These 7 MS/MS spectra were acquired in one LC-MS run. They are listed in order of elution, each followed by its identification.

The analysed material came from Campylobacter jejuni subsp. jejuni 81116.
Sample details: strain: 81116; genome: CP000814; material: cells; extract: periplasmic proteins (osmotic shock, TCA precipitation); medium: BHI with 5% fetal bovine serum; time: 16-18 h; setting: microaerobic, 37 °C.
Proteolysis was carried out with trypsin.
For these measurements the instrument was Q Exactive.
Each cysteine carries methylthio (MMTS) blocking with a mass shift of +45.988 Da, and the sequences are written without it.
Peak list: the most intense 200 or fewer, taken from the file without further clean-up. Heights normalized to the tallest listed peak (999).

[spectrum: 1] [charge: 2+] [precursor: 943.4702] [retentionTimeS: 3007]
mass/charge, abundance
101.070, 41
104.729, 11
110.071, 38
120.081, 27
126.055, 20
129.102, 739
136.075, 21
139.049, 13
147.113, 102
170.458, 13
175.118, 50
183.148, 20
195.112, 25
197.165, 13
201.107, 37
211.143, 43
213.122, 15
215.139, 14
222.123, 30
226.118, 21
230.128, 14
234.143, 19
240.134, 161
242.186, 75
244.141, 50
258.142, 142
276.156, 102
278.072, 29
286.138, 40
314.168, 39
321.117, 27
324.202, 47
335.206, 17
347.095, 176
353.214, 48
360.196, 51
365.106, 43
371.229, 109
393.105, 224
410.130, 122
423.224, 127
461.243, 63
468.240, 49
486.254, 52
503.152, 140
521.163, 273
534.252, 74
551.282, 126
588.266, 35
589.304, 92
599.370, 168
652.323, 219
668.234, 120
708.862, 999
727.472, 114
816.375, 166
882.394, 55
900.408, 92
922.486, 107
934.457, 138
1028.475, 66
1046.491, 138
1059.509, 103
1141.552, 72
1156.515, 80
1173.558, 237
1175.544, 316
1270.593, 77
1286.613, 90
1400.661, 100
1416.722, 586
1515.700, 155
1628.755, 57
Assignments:
175.118  y1
360.196  y3
461.243  y4
589.304  y5
1059.509  y9
1173.558  y10
1286.613  y11
1400.661  y12
1515.700  y13
1628.755  y14
258.142  b2
371.229  b3
486.254  b4
1156.515  y10-NH3
240.134  b2-H2O
353.214  b3-H2O
468.240  b4-H2O
934.457  precursor-H2O 2+
101.070  imm(Q)
Peptide matches:
1. EKLDNLNNENIQTNAR 0.99
Molecular formula: C76H128N26O30; Neutral mass: 1884.926 Da; Order taken from the database: E1-K2, N8-I11, N14-A15

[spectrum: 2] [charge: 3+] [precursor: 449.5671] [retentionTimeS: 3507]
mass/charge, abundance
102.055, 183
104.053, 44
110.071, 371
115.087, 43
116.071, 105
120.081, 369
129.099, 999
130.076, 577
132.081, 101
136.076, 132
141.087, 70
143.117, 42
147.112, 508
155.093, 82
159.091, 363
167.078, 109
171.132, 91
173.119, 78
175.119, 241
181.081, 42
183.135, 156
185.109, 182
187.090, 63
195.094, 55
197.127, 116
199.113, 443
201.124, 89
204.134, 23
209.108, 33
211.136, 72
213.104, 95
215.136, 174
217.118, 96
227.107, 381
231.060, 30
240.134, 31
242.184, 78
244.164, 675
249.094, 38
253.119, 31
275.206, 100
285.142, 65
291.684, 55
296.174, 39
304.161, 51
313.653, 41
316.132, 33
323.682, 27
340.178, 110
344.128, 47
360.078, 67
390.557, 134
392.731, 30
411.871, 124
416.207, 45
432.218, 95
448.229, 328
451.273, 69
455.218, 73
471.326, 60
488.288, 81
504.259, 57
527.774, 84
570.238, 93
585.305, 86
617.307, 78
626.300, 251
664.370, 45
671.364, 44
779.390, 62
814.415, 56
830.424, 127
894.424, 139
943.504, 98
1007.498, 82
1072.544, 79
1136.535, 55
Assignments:
147.112  y1
275.206  y2
664.370  y5
779.390  y6
894.424  y7
1007.498  y8
504.259  y8 2+
1136.535  y9
617.307  y10 2+
411.871  y10 3+
340.178  b3
471.326  y4-CH4SO
323.682  y5-H2O 2+
830.424  y7-CH4SO
943.504  y8-CH4SO
1072.544  y9-CH4SO
585.305  y10-CH4SO 2+
102.055  imm(E)
104.053  imm(M)
Peptide matches:
1. IPELDDEM[+15.9949]LKK 0.90
Molecular formula: C58H99N13O21S; Neutral mass: 1345.679 Da; Order taken from the database: E7-L9

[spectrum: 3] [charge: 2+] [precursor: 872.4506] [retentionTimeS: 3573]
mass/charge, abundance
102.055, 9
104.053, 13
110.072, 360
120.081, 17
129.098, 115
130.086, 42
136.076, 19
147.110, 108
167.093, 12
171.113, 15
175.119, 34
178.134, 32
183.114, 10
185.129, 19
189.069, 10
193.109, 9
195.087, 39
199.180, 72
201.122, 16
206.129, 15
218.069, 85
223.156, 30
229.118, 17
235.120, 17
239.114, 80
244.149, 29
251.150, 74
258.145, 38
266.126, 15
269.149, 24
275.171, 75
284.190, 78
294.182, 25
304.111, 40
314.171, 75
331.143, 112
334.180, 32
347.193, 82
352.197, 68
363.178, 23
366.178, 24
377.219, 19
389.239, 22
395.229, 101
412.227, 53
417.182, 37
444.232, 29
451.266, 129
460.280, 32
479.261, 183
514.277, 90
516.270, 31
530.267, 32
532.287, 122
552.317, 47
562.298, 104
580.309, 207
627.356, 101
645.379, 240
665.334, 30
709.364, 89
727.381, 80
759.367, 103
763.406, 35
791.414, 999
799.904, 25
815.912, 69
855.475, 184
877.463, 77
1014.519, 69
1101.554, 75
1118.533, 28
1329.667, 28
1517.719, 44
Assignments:
147.110  y1
275.171  y3
412.227  y4
763.406  y7
877.463  y9
1014.519  y10
1101.554  y11
1329.667  y13
665.334  y13 2+
1517.719  y15
759.367  y15 2+
815.912  y16 2+
530.267  b5
1118.533  b11
130.086  y1-NH3
201.122  y2-NH3
258.145  y3-NH3
199.180  a2
266.126  HGA internal
352.197  HLT internal
417.182  LGMD internal
104.053  imm(M)
110.072  imm(H)
Peptide matches:
1. ILGMDLSHGGHLTHGAK 0.99
Molecular formula: C75H122N24O22S; Neutral mass: 1742.887 Da; Order taken from the database: G3-M4, L12-T13, G15-A16

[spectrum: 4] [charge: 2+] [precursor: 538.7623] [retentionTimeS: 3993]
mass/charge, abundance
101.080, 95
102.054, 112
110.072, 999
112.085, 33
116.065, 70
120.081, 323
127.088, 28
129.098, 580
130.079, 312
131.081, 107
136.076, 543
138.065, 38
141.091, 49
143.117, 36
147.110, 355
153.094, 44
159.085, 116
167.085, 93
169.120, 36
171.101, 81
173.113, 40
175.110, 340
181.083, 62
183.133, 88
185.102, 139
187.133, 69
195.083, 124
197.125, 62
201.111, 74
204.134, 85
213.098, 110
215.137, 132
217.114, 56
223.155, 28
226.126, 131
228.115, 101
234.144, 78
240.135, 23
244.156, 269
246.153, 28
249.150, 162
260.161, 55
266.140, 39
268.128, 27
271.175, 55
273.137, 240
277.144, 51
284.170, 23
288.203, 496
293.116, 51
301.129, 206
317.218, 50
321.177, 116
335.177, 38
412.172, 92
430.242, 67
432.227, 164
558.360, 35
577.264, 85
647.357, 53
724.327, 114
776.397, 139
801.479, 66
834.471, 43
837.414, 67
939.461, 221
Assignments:
288.203  y2
647.357  y5
776.397  y6
939.461  y7
301.129  b2
271.175  y2-NH3
273.137  a2
102.054  imm(E)
110.072  imm(H)
112.085  imm(R-NH3)
136.076  imm(Y)
Peptide matches:
1. HYEMLDLR 0.98
Molecular formula: C47H73N13O14S; Neutral mass: 1075.510 Da; Order taken from the database: M4-D6, L7-R8

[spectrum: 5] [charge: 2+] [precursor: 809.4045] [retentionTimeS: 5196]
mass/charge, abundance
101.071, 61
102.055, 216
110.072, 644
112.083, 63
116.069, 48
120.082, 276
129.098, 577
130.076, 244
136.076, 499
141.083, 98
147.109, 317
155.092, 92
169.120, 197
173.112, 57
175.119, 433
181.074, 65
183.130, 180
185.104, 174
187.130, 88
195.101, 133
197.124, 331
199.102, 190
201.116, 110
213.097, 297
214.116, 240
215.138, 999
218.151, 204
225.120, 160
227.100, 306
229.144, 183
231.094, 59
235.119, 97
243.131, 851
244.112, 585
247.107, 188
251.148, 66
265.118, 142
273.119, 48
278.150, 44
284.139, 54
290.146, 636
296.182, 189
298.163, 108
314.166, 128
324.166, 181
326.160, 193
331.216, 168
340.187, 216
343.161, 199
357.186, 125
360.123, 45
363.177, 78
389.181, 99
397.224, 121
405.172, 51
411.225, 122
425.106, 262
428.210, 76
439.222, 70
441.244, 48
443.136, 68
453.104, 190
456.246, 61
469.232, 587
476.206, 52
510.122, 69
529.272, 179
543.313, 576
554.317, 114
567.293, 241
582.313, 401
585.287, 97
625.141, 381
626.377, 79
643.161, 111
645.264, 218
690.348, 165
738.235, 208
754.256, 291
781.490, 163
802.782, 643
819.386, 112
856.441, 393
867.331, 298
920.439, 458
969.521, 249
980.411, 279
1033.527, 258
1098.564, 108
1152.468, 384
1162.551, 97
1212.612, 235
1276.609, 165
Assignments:
218.151  y2
543.313  y5
690.348  y6
819.386  y7
920.439  y8
1033.527  y9
1162.551  y10
1276.609  y11
243.131  b2
456.246  b4
585.287  b5
856.441  y8-CH4SO
969.521  y9-CH4SO
1098.564  y10-CH4SO
1212.612  y11-CH4SO
225.120  b2-H2O
439.222  b4-NH3
102.055  a1
215.138  a2
343.161  VNE internal
360.123  M[+15.9949]PD internal
Peptide matches:
1. ELVNEITEM[+15.9949]PDIAK 0.99
Molecular formula: C69H116N16O26S; Neutral mass: 1616.794 Da; Order taken from the database: E1-L2, P10-I12, A13-K14

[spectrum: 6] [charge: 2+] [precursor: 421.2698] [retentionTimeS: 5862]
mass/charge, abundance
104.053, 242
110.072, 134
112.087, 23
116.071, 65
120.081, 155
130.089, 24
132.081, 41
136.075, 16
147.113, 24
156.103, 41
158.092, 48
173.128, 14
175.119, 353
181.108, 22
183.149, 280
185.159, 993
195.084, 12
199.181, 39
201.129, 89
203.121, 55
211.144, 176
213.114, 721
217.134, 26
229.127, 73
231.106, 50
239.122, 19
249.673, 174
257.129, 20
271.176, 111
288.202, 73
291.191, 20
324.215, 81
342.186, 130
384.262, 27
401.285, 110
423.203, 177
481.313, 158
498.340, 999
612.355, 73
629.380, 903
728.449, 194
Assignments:
175.119  y1
288.202  y2
401.285  y3
498.340  y4
249.673  y4 2+
629.380  y5
728.449  y6
158.092  y1-NH3
271.176  y2-NH3
384.262  y3-NH3
481.313  y4-NH3
612.355  y5-NH3
183.149  PL-CO internal
211.144  PL internal
342.186  MPL internal
104.053  imm(M)
112.087  imm(R-NH3)
Peptide matches:
1. LVMPLLR 0.99
Molecular formula: C39H72N10O8S; Neutral mass: 840.525 Da; Order taken from the database: none

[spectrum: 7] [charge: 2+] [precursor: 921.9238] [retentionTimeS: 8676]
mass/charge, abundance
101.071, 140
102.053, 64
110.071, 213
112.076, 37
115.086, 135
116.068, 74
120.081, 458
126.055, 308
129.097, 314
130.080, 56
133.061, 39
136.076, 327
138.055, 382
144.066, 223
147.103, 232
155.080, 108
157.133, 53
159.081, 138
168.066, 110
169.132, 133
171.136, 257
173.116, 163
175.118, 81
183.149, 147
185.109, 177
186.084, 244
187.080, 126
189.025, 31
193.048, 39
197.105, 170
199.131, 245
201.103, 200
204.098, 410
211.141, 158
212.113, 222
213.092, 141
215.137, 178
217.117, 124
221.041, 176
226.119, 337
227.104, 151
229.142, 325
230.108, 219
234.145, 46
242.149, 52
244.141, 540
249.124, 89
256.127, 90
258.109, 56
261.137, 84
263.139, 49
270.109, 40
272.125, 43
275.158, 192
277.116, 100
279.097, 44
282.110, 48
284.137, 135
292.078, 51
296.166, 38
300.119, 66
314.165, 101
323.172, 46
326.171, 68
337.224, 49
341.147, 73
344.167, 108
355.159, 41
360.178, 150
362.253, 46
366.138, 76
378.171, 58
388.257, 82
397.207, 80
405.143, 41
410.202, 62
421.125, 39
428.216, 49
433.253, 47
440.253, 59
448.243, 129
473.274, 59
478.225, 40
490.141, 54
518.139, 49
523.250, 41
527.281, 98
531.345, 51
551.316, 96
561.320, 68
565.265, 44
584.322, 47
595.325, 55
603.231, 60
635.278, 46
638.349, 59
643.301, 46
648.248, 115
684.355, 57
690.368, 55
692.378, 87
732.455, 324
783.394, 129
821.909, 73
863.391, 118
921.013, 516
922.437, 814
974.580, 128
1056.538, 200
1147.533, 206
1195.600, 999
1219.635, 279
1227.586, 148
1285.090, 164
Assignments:
234.145  y2
448.243  y4
561.320  y5
690.368  y6
1195.600  y10
221.041  b2
292.078  b3
421.125  b4
648.248  b6
217.117  y2-NH3
518.139  b5-NH3
193.048  a2
120.081  imm(F)
Peptide matches:
1. CAAENLPNFFELDVSK 0.90
Molecular formula: C81H123N19O26S2; Neutral mass: 1841.833 Da; Order taken from the database: C1-A2, N5-L6, P7-F10, D13-V14, S15-K16